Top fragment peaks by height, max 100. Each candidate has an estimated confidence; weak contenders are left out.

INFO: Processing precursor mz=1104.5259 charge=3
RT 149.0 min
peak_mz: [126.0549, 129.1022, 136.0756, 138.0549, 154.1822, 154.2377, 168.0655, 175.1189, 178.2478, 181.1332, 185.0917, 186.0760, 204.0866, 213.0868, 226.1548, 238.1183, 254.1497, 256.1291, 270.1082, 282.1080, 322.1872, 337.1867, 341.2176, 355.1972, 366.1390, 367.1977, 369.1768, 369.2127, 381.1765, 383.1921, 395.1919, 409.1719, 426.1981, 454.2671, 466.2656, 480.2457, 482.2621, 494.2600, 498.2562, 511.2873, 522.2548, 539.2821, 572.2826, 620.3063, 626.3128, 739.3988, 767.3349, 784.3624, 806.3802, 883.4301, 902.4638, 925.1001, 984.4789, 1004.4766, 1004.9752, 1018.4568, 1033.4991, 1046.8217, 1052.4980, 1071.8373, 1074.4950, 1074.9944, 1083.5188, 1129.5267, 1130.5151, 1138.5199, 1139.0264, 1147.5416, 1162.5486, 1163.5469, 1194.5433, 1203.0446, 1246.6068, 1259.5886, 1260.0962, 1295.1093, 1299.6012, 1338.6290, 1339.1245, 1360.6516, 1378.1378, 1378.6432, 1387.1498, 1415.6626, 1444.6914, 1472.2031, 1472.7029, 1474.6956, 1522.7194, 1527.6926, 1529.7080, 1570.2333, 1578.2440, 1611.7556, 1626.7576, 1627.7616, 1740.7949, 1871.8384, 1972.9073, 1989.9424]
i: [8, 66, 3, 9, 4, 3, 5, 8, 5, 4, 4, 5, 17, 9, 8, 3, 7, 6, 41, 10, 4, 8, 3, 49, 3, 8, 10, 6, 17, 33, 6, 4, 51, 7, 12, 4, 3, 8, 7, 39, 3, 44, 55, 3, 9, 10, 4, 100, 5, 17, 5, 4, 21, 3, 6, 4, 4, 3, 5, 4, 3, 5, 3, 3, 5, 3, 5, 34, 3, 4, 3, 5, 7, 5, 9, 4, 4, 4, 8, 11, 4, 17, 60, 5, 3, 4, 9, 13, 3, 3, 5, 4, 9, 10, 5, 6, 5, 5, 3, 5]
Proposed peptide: (cam)-VPDGLPSALEQLYMEHNNVYTVPDSYFR [fairly high]
Chemical formula: C149H219N37O47S
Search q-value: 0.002
Protein: Fibromodulin (FMOD, Q06828)
Protein positions: 238-265
Taxon: Homo sapiens
Measured neutral mass: 3310.556 Da
Residues whose order the peaks leave open: L12-Y13, P23-D24, S25-Y26
Ion assignments:
- 129.1022: a1
- 136.0756: imm(Y)
- 175.1189: y1
- 185.0917: PS internal
- 213.0868: PD internal
- 226.1548: a2
- 238.1183: PSA-H2O internal
- 254.1497: b2
- 256.1291: PSA internal
- 270.1082: PDG internal
- 322.1872: y2
- 355.1972: GLPS internal
- 369.1768: b3
- 369.2127: LPSA internal
- 383.1921: PDGL internal
- 426.1981: b4
- 480.2457: PDGLP internal
- 498.2562: PSALE internal
- 511.2873: a5
- 539.2821: b5
- 572.2826: y4
- 626.3128: PSALEQ internal
- 767.3349: y6-NH3
- 784.3624: y6
- 806.3802: y13(2+)
- 883.4301: y7
- 984.4789: y8
- 1052.4980: y27(3+)
- 1074.4950: y17(2+)
- 1074.9944: y17(2+) isotope
- 1129.5267: y9-H2O
- 1130.5151: y9-NH3
- 1138.5199: y18(2+)
- 1139.0264: y18(2+) isotope
- 1147.5416: y9
- 1194.5433: y19-NH3(2+)
- 1203.0446: y19(2+)
- 1246.6068: y10
- 1259.5886: y20(2+)
- 1260.0962: y20(2+) isotope
- 1295.1093: y21(2+)
- 1338.6290: y22(2+)
- 1339.1245: y22(2+) isotope
- 1360.6516: y11
- 1378.1378: y23-H2O(2+)
- 1378.6432: y23-NH3(2+)
- 1387.1498: y23(2+)
- 1472.2031: y25(2+)
- 1472.7029: y25(2+) isotope
- 1474.6956: y12
- 1529.7080: y26(2+)
- 1578.2440: y27(2+)
- 1611.7556: y13
- 1740.7949: y14
- 1871.8384: y15

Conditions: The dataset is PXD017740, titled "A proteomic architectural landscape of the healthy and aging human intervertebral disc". This one is from Homo sapiens. Digestion enzyme: trypsin. Run on Orbitrap Fusion Lumos, fragmented with HCD.